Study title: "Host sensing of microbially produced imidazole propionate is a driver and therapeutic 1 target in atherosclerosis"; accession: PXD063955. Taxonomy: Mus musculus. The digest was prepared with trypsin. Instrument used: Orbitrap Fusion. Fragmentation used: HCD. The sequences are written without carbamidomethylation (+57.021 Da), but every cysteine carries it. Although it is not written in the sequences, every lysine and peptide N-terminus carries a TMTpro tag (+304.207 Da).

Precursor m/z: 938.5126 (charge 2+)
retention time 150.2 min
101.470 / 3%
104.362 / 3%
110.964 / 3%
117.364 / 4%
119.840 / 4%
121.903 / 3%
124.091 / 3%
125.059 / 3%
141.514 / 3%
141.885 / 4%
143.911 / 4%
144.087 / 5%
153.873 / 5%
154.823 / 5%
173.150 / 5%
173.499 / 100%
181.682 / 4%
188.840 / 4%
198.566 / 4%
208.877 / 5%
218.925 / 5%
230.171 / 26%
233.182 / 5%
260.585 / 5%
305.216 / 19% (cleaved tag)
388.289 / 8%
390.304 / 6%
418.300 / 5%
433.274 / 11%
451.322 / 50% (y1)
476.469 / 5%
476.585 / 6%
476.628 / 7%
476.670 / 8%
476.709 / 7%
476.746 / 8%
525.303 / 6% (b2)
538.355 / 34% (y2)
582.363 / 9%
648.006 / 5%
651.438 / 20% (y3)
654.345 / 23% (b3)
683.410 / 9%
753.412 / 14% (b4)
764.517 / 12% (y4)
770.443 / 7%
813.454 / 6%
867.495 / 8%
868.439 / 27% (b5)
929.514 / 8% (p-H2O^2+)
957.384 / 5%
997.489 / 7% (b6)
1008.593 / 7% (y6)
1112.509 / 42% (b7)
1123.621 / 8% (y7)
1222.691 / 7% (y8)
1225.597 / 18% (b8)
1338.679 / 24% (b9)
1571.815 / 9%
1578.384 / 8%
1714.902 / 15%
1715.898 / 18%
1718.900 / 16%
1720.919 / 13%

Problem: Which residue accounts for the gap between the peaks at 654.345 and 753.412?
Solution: The separation is 99.067, consistent with valine (V) at residue mass 99.068.

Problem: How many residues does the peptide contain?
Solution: The peptide is 11 residues long.

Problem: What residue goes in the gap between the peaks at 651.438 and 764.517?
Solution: Delta = 113.079; match: leucine or isoleucine (L/I) (residue mass 113.084).

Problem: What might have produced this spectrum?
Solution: GYEVDEDIISK, probability 99%

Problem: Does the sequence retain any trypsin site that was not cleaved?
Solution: None were missed.

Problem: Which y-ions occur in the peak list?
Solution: y1, y2, y3, y4, y6, y7 and y8.